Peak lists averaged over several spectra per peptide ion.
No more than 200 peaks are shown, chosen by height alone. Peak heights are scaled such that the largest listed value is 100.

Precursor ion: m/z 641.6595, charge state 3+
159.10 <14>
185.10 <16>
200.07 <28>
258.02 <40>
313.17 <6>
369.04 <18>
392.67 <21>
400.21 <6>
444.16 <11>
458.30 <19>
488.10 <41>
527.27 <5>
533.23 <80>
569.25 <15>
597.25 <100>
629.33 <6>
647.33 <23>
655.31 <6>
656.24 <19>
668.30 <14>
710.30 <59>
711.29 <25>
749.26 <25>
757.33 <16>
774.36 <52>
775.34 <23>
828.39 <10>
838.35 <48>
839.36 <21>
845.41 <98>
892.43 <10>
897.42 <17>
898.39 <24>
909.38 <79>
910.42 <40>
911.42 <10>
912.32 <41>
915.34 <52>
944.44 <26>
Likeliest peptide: TEQEVSQLVAQLFQM(ox)R (confidence 90%)
Modifications: oxidation on M15
Chemical formula: C82H135N23O28S
Matched intensity: 47%
Bond coverage: 6 of 15
Stretches of unproven order: T1-E4, V5-L8, F13-R16
Ions assigned:
b8++: 458.30
b4: 488.10
b5-H2O: 569.25
y4: 597.25
b6-H2O: 656.24
y5: 710.30
y5 isotope: 711.29
y6: 838.35
y6 isotope: 839.36
y7-NH3: 892.43
b8-NH3: 898.39
y7: 909.38
y7 isotope: 910.42
b8: 915.34

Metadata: Species of origin: Zea mays. The fragments were produced by HCD. Fragments were measured at unit resolution, so match them within 0.5 m/z.